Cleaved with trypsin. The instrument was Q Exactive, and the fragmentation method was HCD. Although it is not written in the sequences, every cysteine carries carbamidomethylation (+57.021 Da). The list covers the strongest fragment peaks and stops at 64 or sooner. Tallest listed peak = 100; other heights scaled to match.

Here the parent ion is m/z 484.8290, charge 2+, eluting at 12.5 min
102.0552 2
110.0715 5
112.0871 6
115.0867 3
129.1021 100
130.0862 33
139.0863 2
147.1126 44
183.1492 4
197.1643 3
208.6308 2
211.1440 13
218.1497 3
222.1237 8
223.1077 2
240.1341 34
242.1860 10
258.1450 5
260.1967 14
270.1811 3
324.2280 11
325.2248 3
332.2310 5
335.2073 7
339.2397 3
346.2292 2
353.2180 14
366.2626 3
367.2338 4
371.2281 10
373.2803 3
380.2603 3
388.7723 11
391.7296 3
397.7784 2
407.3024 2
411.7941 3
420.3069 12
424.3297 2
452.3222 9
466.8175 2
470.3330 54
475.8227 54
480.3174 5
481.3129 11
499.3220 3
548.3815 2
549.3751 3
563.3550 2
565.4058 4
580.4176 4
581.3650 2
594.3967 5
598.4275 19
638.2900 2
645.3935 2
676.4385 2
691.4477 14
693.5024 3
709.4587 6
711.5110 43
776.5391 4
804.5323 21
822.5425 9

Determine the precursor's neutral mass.
Taking the proton mass 1.00728 off the m/z and then multiplying by 2 gives 967.643 Da.

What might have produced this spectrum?
EKLKPLIK
Match confidence: high
Close rivals: none in contention

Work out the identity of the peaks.
147.1126 → y1 +K
260.1967 → y2 +I
373.2803 → y3 +L
470.3330 → y4 +P
598.4275 → y5 +K
711.5110 → y6 +L
420.3069 → y7++ +K
258.1450 → b2 +EK
371.2281 → b3 +L
499.3220 → b4 +K
709.4587 → b6 +PL
822.5425 → b7 +I
129.1021 → y1-H2O
130.0862 → y1-NH3
242.1860 → y2-H2O
452.3222 → y4-H2O
411.7941 → y7-NH3++
240.1341 → b2-H2O
353.2180 → b3-H2O
481.3129 → b4-H2O
691.4477 → b6-H2O
346.2292 → b6-H2O++
804.5323 → b7-H2O
102.0552 → a1
475.8227 → prec-H2O++
183.1492 → int(PL-CO)
211.1440 → int(PL)
324.2280 → int(PLI)
339.2397 → int(LKP)